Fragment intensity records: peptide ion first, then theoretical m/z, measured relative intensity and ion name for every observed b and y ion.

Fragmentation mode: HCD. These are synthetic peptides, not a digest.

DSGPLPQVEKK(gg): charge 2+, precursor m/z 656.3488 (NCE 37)
203.066	10	b2
260.088	30	b3
261.156	200	y1
357.140	280	b4
389.251	430	y2
421.740	230	y6^2
470.225	70	b5
518.293	220	y3
617.362	260	y4
745.420	70	y5
842.473	999	y6
955.557	60	y7
1052.610	20	y8
1109.631	10	y9

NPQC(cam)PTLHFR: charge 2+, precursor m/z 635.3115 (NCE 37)
175.119	240	y1
212.103	60	b2
322.187	100	y2
340.162	110	b3
385.719	40	y6^2
459.246	200	y3
572.330	60	y4
578.290	30	y9^2
770.431	999	y6
930.461	589	y7
1058.520	140	y8

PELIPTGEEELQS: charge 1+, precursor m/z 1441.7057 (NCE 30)
227.103	210	b2
340.187	609	b3
453.271	300	b4
651.371	160	b6
837.435	200	b8
966.478	170	b9
989.442	999	y9
1095.520	509	b10
1102.526	170	y10
1208.604	190	b11
1336.663	160	b12

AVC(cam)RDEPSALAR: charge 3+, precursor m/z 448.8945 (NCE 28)
171.113	130	b2
175.119	40	y1
246.156	50	y2
307.685	220	y6^2
331.143	10	b3
359.240	90	y3
366.161	30	b6^2
414.687	20	b7^2
430.277	170	y4
507.770	40	y9^2
517.309	220	y5
587.785	999	y10^2
602.271	30	b5
614.362	210	y6
637.320	100	y11^2
731.314	260	b6
743.405	20	y7
858.432	10	y8
915.399	10	b8
986.436	10	b9

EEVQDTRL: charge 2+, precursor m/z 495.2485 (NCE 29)
132.102	30	y1
259.092	330	b2
288.203	60	y2
316.672	70	y5^2
366.206	140	y6^2
389.251	569	y3
504.278	679	y4
632.336	999	y5
731.405	569	y6
860.447	50	y7

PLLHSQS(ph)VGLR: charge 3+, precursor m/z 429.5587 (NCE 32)
175.119	629	y1
211.144	460	b2
231.147	360	b4^2
274.663	60	b5^2
288.203	240	y2
324.228	110	b3
338.692	80	b6^2
345.224	999	y3
444.293	480	y4
482.224	260	y8^2
538.766	60	y9^2
595.308	80	y10^2
826.382	170	y7

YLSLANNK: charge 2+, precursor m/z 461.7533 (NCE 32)
147.113	84	y1
261.156	141	y2
277.155	197	b2
364.187	42	b3
375.199	183	y3
446.236	295	y4
559.320	127	y5
646.352	999	y6
759.436	141	y7

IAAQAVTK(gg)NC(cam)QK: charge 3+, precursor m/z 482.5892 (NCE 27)
147.113	140	y1
185.128	759	b2
256.166	90	b3
275.171	50	y2
384.224	90	b4
396.195	70	y5^2
435.202	180	y3
446.719	390	y6^2
455.261	200	b5
496.253	120	y7^2
531.772	300	y8^2
549.245	529	y4
554.330	60	b6
586.298	20	b10^2
595.801	230	y9^2
631.320	939	y10^2
650.327	10	b11^2
666.838	969	y11^2
791.383	340	y5
892.431	999	y6
991.499	360	y7
1062.536	450	y8
1190.595	20	y9

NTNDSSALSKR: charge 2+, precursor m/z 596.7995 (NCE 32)
175.119	340	y1
216.098	330	b2
303.214	50	y2
330.141	190	b3
374.719	90	y7^2
390.246	300	y3
432.233	70	y8^2
445.168	100	b4
489.254	260	y9^2
503.330	220	y4
539.778	420	y10^2
574.367	300	y5
661.399	509	y6
748.431	809	y7
863.458	939	y8
977.501	999	y9
1078.549	60	y10

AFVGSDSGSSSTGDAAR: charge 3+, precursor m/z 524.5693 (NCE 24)
175.119	40	y1
219.113	909	b2
295.648	200	y6^2
317.193	150	y3
318.181	160	b3
339.164	70	y7^2
432.220	200	y4
489.242	999	y5
590.289	480	y6
627.763	40	y14^2
677.321	320	y7
764.353	130	y8
808.347	40	b9
851.385	50	y9
895.379	40	b10
908.407	60	y10